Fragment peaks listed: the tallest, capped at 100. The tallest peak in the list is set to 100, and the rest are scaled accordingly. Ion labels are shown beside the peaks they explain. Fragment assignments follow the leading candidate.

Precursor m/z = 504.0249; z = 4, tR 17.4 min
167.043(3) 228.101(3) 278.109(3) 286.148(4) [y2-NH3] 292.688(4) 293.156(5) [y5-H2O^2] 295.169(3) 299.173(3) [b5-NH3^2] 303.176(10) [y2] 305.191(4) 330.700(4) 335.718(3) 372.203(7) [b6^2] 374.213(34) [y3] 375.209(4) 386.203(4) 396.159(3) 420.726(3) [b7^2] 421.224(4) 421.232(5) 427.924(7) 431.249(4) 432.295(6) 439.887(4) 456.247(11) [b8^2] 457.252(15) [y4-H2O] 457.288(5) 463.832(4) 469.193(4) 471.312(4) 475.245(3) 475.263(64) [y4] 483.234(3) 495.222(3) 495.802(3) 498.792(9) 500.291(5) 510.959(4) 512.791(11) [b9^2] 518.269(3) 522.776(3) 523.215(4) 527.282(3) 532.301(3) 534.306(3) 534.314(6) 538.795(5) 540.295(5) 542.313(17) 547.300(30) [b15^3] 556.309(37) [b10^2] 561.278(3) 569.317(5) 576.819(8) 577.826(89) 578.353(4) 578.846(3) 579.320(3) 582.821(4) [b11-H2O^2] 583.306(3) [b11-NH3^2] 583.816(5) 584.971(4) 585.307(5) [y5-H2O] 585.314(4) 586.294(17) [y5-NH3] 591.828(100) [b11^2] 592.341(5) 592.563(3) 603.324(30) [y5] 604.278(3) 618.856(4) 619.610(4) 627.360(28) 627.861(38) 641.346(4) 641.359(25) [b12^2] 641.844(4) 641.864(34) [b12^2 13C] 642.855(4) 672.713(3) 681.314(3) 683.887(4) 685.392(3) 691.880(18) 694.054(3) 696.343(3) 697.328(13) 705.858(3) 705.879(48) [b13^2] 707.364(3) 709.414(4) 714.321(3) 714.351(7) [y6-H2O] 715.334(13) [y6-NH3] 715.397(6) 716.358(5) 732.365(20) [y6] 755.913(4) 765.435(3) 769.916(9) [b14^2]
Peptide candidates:
1. MARVREPAISAVEQTAQR: 99%
Chemical formula: C83H145N29O27S; Mass error: +5.9 ppm; Matched intensity: 54%; Bond coverage: 11 of 17; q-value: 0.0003; From protein: Titin (Ttn, A2ASS6); Observed mass: 2012.070 Da; Order taken from the database: M1-E6, Q17-R18

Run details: Species sampled: Mus musculus. Experimental condition: material: muscle; extract: endogenous peptide extract. Measurement was carried out with no protease digestion. The mass spectrometer used for acquisition was timsTOF HT.